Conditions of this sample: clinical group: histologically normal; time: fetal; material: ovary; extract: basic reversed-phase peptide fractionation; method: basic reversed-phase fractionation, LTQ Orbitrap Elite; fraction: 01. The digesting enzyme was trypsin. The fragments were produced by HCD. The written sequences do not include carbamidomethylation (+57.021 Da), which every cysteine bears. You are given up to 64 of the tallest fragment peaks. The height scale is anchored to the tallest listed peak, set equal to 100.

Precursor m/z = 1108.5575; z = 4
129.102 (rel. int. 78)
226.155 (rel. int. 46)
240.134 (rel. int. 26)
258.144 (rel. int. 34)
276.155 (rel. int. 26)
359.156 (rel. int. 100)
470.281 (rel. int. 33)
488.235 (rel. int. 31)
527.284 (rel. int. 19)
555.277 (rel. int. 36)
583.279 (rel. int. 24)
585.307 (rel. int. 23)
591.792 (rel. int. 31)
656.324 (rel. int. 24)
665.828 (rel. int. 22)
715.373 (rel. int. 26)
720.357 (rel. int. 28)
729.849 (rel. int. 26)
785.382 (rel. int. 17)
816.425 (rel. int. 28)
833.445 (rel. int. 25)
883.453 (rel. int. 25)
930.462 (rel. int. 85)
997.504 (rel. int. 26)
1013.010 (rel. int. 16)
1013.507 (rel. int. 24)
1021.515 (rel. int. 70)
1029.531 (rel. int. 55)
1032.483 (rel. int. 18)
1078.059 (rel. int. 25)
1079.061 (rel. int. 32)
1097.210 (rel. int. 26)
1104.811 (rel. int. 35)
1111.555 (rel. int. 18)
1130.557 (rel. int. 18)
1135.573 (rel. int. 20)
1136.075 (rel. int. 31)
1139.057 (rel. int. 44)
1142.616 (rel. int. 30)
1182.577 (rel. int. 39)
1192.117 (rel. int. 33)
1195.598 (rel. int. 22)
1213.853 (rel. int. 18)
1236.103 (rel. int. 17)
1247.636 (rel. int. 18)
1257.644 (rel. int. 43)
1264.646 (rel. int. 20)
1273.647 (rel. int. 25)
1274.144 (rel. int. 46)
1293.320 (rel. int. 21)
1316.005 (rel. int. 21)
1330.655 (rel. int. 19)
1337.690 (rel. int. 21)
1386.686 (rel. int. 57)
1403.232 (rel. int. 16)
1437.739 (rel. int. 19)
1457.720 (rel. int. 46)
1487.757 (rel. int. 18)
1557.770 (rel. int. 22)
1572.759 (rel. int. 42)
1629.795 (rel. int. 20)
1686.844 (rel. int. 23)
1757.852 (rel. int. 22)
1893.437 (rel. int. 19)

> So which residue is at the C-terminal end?
Residue: lysine (K).

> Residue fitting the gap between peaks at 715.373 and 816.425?
The observed gap, 101.052, agrees with the residue mass of threonine (T), 101.048.

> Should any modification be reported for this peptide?
Modifications to report: none.

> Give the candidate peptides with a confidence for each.
#1 KDDPVTNLNNAFEVAEKYLDIPKMLDAEDIVNTARPDEK	0.99

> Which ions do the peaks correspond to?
{"129.10": "y_1-H2O", "226.16": "internal PK", "258.14": "y_2-H2O", "276.16": "y_2", "359.16": "b_3", "470.28": "internal IPKM", "488.24": "y_4", "527.28": "a_5", "555.28": "b_5", "583.28": "b_11-NH3 2+", "585.31": "internal PKMLD", "591.79": "b_11 2+", "656.32": "b_6", "715.37": "y_6", "720.36": "y_13-H2O 2+", "729.85": "b_13 2+", "816.43": "y_7", "883.45": "b_8", "930.46": "y_8", "997.50": "b_9", "1013.01": "y_18-NH3 2+", "1013.51": "y_18-NH3 2+ 13C", "1021.52": "y_18 2+", "1029.53": "y_9", "1078.06": "y_19 2+", "1097.21": "b_29 3+", "1111.56": "b_10", "1130.56": "b_20-NH3 2+", "1135.57": "y_20 2+", "1136.08": "y_20 2+ 13C", "1139.06": "b_20 2+", "1142.62": "y_10", "1182.58": "b_11", "1192.12": "y_21 2+", "1195.60": "b_21 2+", "1257.64": "y_11", "1264.65": "y_22-H2O 2+", "1273.65": "y_22 2+", "1274.14": "y_22 2+ 13C", "1337.69": "y_23 2+", "1386.69": "y_12", "1437.74": "y_25 2+", "1457.72": "y_13", "1487.76": "b_26 2+", "1557.77": "b_14", "1572.76": "y_14", "1757.85": "b_16"}

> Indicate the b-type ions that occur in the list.
b3, b5, b6, b8, b9, b10, b11, b13, b14, b16, b20, b21, b26 and b29.